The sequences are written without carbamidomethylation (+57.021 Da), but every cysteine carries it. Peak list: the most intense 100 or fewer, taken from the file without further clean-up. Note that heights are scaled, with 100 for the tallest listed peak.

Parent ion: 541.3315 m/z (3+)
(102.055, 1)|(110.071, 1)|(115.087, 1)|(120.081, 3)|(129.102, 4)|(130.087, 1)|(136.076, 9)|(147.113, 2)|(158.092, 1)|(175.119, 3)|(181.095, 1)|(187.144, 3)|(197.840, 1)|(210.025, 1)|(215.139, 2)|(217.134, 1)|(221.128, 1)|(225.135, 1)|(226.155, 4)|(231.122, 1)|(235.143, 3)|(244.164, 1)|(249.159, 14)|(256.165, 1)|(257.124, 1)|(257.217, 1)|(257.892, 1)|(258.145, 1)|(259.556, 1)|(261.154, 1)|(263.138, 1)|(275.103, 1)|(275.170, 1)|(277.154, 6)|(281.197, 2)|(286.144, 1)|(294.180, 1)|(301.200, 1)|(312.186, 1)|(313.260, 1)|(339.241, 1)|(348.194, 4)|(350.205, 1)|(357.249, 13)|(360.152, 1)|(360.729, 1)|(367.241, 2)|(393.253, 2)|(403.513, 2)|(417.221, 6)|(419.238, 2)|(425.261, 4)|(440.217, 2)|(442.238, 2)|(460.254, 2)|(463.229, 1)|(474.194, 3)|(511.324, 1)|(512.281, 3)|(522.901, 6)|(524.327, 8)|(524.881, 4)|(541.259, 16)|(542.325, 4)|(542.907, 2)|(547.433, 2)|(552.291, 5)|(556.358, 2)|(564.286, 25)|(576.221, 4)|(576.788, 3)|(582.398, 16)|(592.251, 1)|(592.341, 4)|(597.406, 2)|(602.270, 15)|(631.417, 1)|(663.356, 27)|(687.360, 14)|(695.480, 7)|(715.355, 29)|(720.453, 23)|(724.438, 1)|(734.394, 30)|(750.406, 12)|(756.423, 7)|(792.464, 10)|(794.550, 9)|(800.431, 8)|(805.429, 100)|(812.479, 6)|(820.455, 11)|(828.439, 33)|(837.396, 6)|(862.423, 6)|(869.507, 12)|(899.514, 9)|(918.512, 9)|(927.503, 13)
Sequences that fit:
  RPTSCLLVLPKPIK [firm, 99%]
Mods: only the fixed ones | Calculated monoisotopic mass: 1620.9749 Da | Precursor error: -1.4 ppm | Share of listed intensity explained: 28% | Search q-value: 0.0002 | Protein match: H/ACA ribonucleoprotein complex subunit 2 (CHLRE_16g690500v5, A8JB67) | Location: 119-132 | Neutral mass: 1620.973 Da | Order taken from the database: R1-S4, P10-K11, P12-I13
Marked peaks:
129.102: y1-H2O
130.087: y1-NH3
147.113: y1
339.241: y3-H2O
357.249: y3
442.238: b4
512.281: b9-NH3^2+
582.398: y5
602.270: b5
687.360: a6
695.480: y6
715.355: b6
724.438: y13-H2O^2+
794.550: y7
828.439: b7
899.514: a8
927.503: b8
Likely interfering peptide: YLAAVFAGNR (2+, m/z 541.29): y1 175.119, b2 277.154, b3 348.194, y4 417.221, y5 564.286, y6 663.356, y7 734.394, y8 805.429, y9 918.512

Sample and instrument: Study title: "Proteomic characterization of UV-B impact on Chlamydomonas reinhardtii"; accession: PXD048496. Derived from Chlamydomonas reinhardtii. Sample conditions: material: cells, membrane-enriched pellet; treatment: UV-B; time: 16 h; medium: High Salt Medium. Peptides were generated by digestion with trypsin. For these measurements the instrument was Q Exactive HF.